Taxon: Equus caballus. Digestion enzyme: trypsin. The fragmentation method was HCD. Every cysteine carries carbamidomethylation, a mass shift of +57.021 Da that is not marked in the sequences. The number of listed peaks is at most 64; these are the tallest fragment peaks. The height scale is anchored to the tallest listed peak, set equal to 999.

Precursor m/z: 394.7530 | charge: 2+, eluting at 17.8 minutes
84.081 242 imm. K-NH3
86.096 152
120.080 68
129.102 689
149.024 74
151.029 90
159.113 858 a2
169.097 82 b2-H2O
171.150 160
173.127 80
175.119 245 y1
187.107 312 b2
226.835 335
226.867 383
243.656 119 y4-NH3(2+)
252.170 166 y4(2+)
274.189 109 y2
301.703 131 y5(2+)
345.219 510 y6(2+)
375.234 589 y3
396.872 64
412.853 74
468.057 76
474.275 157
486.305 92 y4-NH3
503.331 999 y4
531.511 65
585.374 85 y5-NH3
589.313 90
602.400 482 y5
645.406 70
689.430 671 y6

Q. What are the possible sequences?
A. VSVKTVR (high)

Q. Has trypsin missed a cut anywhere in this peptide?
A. 1 in total, after K4.

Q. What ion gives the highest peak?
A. Identity of m/z 503.331: y4 - the last 4 residues (KTVR), charge 1+.

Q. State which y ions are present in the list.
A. y1, y2, y3, y4, y5 and y6.

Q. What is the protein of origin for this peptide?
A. Serotransferrin (TF, A0A5F5PPA5), residues 20 to 26.